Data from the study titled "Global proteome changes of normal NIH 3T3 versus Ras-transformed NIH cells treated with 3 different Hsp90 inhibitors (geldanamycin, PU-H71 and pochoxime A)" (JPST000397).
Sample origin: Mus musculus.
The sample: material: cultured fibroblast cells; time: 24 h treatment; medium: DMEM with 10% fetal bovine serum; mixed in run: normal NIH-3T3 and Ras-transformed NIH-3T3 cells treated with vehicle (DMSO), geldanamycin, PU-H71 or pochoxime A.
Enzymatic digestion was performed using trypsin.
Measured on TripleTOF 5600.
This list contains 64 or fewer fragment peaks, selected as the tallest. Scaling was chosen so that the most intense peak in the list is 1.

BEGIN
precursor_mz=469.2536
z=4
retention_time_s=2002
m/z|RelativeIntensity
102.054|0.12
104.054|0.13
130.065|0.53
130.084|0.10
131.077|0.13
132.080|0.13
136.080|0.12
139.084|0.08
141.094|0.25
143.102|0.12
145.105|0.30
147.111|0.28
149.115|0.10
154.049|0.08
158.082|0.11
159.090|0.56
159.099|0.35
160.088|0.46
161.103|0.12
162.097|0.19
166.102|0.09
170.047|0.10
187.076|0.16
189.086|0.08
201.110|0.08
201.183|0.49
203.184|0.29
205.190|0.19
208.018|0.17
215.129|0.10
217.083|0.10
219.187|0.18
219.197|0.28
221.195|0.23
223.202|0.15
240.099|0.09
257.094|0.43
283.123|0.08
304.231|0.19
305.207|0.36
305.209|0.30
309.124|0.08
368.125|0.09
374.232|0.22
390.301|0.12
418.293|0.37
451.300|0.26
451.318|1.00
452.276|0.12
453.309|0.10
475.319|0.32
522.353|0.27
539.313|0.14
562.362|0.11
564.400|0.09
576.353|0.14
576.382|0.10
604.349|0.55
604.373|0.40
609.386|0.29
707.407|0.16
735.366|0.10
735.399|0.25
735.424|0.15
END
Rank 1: [iTRAQ8plex]-LGEMWSEQSAK[iTRAQ8plex] - firm, 99%
Chemical formula: C68[13C]14H132N20[15N]2O25S | Mass error: -0.6 ppm | Intensity explained: 26% | Bond coverage: 6 of 10 | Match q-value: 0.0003 | Species: Mus musculus | Measured neutral mass: 1872.985 Da
Interpreted peaks:
imm(E) 102.054
imm(M) 104.054
imm(W) 159.090
a1 390.301
b1 418.293
y1 451.318
b2 475.319
y2 522.353
y3 609.386
a4 707.407
b4 735.399